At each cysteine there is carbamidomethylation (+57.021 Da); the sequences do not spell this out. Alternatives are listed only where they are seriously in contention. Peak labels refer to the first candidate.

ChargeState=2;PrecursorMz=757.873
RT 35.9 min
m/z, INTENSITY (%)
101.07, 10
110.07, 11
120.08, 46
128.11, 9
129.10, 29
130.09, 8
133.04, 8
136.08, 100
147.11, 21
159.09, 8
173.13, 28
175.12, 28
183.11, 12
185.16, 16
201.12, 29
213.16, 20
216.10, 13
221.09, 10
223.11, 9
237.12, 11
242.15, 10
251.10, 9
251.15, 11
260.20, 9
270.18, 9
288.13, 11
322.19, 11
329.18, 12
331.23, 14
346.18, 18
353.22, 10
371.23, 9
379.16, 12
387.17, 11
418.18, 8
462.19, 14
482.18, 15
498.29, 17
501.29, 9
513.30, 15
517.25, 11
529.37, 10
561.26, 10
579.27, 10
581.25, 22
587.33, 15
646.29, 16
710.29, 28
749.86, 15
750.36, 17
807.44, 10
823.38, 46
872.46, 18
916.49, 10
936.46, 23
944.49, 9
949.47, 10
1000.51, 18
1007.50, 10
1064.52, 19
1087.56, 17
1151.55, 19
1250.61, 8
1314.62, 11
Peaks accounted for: 175.12: y1 | 482.18: y3 | 581.25: y4 | 710.29: y5 | 823.38: y6 | 936.46: y7 | 1007.50: y8 | 1064.52: y9 | 1151.55: y10 | 1314.62: y11 | 201.12: b2 | 579.27: b6 | 418.18: y3-CH4SO | 517.25: y4-CH4SO | 646.29: y5-CH4SO | 872.46: y7-CH4SO | 1087.56: y10-CH4SO | 1250.61: y11-CH4SO | 183.11: b2-H2O | 346.18: b3-H2O | 561.26: b6-H2O | 173.13: a2 | 216.10: internal SGA | 223.11: internal YS-CO | 242.15: internal GAI | 251.10: internal YS | 329.18: internal SGAI | 379.16: internal YSGA | 133.04: Imm-C(cam) | 136.08: Imm-Y
Candidate: VTYSGAILEVCM[+15.9949]R
Conf.: 0.99
Formula: C64H107N17O21S2; Explained intensity: 56%; Bond coverage: 10 of 12

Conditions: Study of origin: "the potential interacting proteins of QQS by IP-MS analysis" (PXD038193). The sample derives from Arabidopsis thaliana. Conditions of this sample: material: anthers; time: flower stage 12-15; genotype: QQS overexpression (35S:QQS-Flag); extract: anti-FLAG immunoprecipitation. Cleaved with trypsin. MS instrument: LTQ | fragmentation: HCD.